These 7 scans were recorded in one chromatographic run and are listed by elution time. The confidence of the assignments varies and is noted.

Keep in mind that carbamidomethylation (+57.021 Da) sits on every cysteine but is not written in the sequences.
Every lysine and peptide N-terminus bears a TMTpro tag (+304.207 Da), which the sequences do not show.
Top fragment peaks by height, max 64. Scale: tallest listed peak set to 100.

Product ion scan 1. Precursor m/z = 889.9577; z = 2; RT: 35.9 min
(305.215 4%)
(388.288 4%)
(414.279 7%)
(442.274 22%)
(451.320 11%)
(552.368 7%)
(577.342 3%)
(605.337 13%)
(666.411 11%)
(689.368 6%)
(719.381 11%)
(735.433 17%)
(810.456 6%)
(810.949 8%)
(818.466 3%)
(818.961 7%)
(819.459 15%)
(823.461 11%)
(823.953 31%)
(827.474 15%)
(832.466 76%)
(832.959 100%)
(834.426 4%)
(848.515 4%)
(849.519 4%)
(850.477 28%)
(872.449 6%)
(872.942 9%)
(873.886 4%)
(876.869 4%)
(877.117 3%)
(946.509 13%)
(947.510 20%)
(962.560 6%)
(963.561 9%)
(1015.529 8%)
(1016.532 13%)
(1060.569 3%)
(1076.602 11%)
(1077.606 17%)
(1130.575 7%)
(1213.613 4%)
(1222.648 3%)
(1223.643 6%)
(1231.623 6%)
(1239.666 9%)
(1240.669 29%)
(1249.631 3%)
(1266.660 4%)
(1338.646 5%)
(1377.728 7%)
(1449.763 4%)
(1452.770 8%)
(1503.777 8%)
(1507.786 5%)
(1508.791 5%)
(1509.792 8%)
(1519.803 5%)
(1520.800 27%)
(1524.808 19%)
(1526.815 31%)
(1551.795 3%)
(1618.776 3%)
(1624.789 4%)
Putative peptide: HYNNIS[+79.9663]NTK (0.99)
Assignments: 305.22 is intact tag, 414.28 is a1+, 442.27 is b1+, 451.32 is y1+, 552.37 is y2+, 577.34 is a2+, 605.34 is b2+, 666.41 is y3+, 719.38 is b3+, 735.43 is y4-H3PO4+, 848.52 is y5-H3PO4+, 946.51 is b5+, 962.56 is y6-H3PO4+, 1015.53 is b6-H3PO4+, 1076.60 is y7-H3PO4+, 1239.67 is y8-H3PO4+

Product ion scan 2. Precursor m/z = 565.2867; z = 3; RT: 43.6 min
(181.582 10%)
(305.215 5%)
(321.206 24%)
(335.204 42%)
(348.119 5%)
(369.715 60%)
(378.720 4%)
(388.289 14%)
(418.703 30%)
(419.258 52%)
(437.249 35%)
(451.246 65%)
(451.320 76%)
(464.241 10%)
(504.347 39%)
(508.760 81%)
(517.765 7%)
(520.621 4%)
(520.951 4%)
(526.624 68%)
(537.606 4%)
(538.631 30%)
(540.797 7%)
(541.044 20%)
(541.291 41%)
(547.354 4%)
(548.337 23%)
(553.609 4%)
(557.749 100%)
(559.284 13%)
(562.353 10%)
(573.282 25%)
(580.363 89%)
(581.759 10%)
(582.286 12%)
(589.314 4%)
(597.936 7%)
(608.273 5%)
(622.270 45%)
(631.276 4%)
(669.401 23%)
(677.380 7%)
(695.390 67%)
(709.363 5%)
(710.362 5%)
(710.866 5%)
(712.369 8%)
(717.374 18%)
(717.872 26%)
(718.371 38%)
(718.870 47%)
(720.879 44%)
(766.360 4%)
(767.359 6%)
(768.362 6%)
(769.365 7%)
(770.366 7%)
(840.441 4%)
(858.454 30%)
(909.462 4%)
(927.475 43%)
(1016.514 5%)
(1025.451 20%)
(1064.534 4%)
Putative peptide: NIHS[+79.9663]YDEK (0.99)
Assignments: 305.22 is intact tag, 335.20 is b3++, 369.72 is b4-H3PO4++, 418.70 is b4++, 419.26 is b1+, 451.25 is b5-H3PO4++, 451.32 is y1+, 464.24 is y5-H3PO4++, 504.35 is a2+, 508.76 is b6-H3PO4++, 557.75 is b6++, 559.28 is precursor-H2O+++, 562.35 is y2-H2O+, 573.28 is b7-H3PO4++, 580.36 is y2+, 581.76 is y6++, 589.31 is y7-H3PO4++, 622.27 is b7++, 669.40 is b3+, 677.38 is y3-H2O+, 695.39 is y3+, 840.44 is y4-H2O+, 858.45 is y4+, 927.48 is y5-H3PO4+, 1016.51 is b6-H3PO4+, 1025.45 is y5+, 1064.53 is y6-H3PO4+

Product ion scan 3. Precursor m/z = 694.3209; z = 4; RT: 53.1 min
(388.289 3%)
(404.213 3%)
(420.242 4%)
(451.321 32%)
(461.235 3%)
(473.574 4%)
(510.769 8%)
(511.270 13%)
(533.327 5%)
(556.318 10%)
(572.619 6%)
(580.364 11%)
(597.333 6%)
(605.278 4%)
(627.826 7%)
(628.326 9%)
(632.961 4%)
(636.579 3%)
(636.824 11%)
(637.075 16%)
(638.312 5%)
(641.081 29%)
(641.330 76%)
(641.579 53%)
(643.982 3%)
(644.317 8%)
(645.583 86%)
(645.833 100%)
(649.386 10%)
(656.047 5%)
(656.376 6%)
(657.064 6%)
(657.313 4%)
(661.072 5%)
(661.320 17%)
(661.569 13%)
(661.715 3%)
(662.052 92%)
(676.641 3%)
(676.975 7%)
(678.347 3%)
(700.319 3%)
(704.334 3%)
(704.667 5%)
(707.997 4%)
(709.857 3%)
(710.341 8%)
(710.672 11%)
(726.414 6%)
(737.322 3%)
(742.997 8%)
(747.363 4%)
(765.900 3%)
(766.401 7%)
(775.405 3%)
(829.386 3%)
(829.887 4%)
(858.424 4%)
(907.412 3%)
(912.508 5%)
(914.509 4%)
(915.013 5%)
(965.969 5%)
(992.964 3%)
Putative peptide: NHHNNVPHYIS[+79.9663]DTNS[+79.9663]EK (0.45) or NHHNNVPHYISDT[+79.9663]NS[+79.9663]EK (0.35) or NHHNNVPHY[+79.9663]ISDTNS[+79.9663]EK (0.05)
Assignments for the leading candidate: 404.21 is b4++, 451.32 is y1+, 461.24 is b5++, 510.77 is b6++, 556.32 is b2+, 580.36 is y2+, 627.83 is b8++, 628.33 is b8++ iso1, 649.39 is y3-H3PO4+, 676.64 is b14+++, 747.36 is y3+, 765.90 is b10++

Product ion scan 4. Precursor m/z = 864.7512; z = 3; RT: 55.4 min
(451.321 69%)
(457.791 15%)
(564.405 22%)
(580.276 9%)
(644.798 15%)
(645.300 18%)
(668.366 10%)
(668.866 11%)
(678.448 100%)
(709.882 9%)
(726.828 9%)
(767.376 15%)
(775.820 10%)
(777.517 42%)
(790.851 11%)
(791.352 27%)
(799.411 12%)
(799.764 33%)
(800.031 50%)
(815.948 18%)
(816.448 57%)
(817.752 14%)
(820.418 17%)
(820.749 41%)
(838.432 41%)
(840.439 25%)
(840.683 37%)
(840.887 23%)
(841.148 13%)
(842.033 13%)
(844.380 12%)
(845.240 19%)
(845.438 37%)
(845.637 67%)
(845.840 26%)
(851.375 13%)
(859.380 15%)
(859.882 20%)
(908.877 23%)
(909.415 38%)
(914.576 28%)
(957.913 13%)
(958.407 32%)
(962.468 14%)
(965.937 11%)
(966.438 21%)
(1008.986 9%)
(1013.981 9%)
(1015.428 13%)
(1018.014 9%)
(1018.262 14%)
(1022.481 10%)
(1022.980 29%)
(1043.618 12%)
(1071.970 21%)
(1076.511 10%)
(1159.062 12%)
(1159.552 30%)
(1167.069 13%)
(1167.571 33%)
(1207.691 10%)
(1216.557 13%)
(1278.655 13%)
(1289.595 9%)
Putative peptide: YNNEHNT[+79.9663]EYEHVNIK (0.99)
Assignments: 451.32 is y1+, 457.79 is y5++, 564.41 is y2+, 580.28 is b7-H3PO4++, 644.80 is b8-H3PO4++, 645.30 is b8-H3PO4++ iso1, 668.37 is y8++, 668.87 is y8++ iso1, 678.45 is y3+, 709.88 is y9-H3PO4++, 777.52 is y4+, 790.85 is b10-H3PO4++, 859.38 is b11-H3PO4++, 859.88 is b11-H3PO4++ iso1, 914.58 is y5+, 957.91 is b12++, 962.47 is b5+, 965.94 is b13-H3PO4++, 966.44 is b13-H3PO4++ iso1, 1022.48 is b14-H3PO4++, 1043.62 is y6+, 1076.51 is b6+, 1159.55 is b7-H3PO4+

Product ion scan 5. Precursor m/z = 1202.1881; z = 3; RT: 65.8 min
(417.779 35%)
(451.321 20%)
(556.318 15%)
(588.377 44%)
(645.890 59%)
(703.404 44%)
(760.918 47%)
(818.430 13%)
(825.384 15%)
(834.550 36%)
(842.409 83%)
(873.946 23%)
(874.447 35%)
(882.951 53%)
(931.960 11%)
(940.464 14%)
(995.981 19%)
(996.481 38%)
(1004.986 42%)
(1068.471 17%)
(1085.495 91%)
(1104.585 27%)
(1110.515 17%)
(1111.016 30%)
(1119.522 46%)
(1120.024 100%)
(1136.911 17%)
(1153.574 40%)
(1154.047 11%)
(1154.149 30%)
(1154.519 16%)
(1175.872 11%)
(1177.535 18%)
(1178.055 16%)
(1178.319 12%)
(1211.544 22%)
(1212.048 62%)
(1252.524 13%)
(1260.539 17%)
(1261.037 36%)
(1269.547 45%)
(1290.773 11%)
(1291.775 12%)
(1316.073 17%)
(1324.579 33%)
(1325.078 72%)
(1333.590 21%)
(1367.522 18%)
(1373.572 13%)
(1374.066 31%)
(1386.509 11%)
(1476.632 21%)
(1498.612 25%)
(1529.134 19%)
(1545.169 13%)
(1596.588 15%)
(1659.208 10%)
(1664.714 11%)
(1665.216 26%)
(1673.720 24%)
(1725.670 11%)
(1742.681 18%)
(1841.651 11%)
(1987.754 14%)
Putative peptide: NHGNDQDS[+79.9663]DNDEDEDDDDIIDRNIK (0.99)
Assignments: 417.78 is y4++, 451.32 is y1+, 556.32 is b2+, 588.38 is y7++, 645.89 is y8++, 703.40 is y9++, 760.92 is y10++, 818.43 is y11++, 825.38 is b5-NH3+, 834.55 is y4+, 842.41 is b5+, 873.95 is y12-H2O++, 874.45 is y12-NH3++, 882.95 is y12++, 931.96 is y13-NH3++, 940.46 is y13++, 995.98 is y14-H2O++, 996.48 is y14-NH3++, 1004.99 is y14++, 1068.47 is b7-NH3+, 1085.50 is b7+, 1110.52 is y16-H2O++, 1111.02 is y16-NH3++, 1119.52 is y16++, 1120.02 is y16++ iso1, 1154.52 is b8-H3PO4+, 1211.54 is y18-H3PO4++, 1212.05 is y18-H3PO4++ iso1, 1260.54 is y18++, 1261.04 is y18++ iso1, 1269.55 is b9-H3PO4+, 1290.77 is y8+, 1291.78 is y8+ iso1, 1367.52 is b9+, 1373.57 is y20-NH3++, 1374.07 is y20-NH3++ iso1, 1498.61 is b11-H3PO4+, 1596.59 is b11+, 1742.68 is b13-H3PO4+

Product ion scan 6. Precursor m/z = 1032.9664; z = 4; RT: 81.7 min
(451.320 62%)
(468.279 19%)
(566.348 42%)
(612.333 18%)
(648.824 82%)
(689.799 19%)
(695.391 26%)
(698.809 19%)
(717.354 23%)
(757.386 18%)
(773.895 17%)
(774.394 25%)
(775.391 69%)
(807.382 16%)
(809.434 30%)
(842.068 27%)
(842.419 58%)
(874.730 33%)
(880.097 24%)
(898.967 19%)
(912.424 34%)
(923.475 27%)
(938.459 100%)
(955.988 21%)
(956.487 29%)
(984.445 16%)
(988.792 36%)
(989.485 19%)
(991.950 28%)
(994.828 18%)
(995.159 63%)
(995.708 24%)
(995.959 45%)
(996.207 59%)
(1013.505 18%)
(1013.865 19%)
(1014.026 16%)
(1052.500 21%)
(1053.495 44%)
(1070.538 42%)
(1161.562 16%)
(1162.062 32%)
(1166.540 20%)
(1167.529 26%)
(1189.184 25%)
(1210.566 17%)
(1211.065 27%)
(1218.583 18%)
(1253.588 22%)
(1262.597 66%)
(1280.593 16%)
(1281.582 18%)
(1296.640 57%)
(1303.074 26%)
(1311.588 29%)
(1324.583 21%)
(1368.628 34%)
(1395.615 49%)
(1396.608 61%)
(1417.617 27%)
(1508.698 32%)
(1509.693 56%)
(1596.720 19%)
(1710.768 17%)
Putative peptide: YGSYYNNNDISNS[+79.9663]NNNNIHLHPEFNNEDK (0.90) or YGSYYNNNDIS[+79.9663]NSNNNNIHLHPEFNNEDK (0.10)
Assignments for the leading candidate: 451.32 is y1+, 468.28 is b1+, 566.35 is y2+, 612.33 is b3+, 648.82 is y8++, 695.39 is y3+, 717.35 is y9++, 757.39 is b4-H2O+, 773.90 is y10++, 774.39 is y10++ iso1, 775.39 is b4+, 809.43 is y4+, 842.42 is y11++, 898.97 is y12++, 923.48 is y5+, 938.46 is b5+, 955.99 is y13++, 956.49 is y13++ iso1, 1052.50 is b6+, 1070.54 is y6+, 1161.56 is y17-H3PO4++, 1162.06 is y17-H3PO4++ iso1, 1166.54 is b7+, 1218.58 is y18-H3PO4++, 1280.59 is b8+, 1296.64 is y8+, 1395.62 is b9+, 1396.61 is b9+ iso1, 1508.70 is b10+, 1509.69 is b10+ iso1

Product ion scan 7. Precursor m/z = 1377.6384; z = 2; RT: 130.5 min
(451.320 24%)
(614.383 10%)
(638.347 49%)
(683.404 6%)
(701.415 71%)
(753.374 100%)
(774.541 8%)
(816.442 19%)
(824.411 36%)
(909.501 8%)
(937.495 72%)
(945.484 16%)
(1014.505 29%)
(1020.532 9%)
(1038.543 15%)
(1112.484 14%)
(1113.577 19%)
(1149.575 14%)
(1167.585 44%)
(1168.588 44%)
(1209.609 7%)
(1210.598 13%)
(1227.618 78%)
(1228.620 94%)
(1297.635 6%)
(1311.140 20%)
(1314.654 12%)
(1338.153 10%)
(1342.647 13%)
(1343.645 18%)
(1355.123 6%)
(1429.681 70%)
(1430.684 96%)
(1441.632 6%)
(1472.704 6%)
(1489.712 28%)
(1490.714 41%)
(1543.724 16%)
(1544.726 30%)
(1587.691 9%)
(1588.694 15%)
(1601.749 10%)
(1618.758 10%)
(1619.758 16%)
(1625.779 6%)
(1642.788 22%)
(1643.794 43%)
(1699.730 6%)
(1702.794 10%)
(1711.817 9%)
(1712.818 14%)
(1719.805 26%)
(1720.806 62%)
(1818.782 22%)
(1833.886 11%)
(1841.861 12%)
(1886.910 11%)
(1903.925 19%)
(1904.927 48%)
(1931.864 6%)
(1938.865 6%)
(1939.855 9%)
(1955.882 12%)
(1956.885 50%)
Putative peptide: AFDDAITEFDNVS[+79.9663]EDSYK (0.99)
Assignments: 451.32 is y1+, 614.38 is y2+, 638.35 is b3+, 683.40 is y3-H2O+, 701.42 is y3+, 753.37 is b4+, 816.44 is y4+, 824.41 is b5+, 909.50 is a6+, 937.50 is b6+, 945.48 is y5+, 1014.51 is y6-H3PO4+, 1020.53 is b7-H2O+, 1038.54 is b7+, 1112.48 is y6+, 1113.58 is y7-H3PO4+, 1149.58 is b8-H2O+, 1167.59 is b8+, 1168.59 is b8+ iso1, 1227.62 is y8-H3PO4+, 1228.62 is y8-H3PO4+ iso1, 1314.65 is b9+, 1342.65 is y9-H3PO4+, 1343.65 is y9-H3PO4+ iso1, 1429.68 is b10+, 1430.68 is b10+ iso1, 1489.71 is y10-H3PO4+, 1490.71 is y10-H3PO4+ iso1, 1543.72 is b11+, 1544.73 is b11+ iso1, 1587.69 is y10+, 1588.69 is y10+ iso1, 1618.76 is y11-H3PO4+, 1619.76 is y11-H3PO4+ iso1, 1625.78 is b12-NH3+, 1642.79 is b12+, 1643.79 is b12+ iso1, 1711.82 is b13-H3PO4+, 1712.82 is b13-H3PO4+ iso1, 1719.81 is y12-H3PO4+, 1903.93 is y14-H3PO4+, 1955.88 is b15-H3PO4+

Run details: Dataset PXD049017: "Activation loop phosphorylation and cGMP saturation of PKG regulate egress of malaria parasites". Sample species: Plasmodium falciparum 3D7. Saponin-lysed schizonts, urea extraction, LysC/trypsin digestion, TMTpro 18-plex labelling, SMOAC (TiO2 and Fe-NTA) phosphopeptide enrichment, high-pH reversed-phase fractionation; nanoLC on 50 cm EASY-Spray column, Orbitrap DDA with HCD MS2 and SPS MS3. Sample details: strain: 3D7; material: schizonts; treatment: compound 2 for 2 h then washout for 15 min; extract: phosphopeptides (SMOAC TiO2 and Fe-NTA), high pH reversed-phase fraction; tmt mix: PKG-GFP control, pkg T695A and pkg T695E lines (rapamycin treated), 3 biological x 2 technical replicates; fraction: 4. Proteins were digested with trypsin. The fragmentation method was CID, and the measurements were made on Orbitrap Eclipse.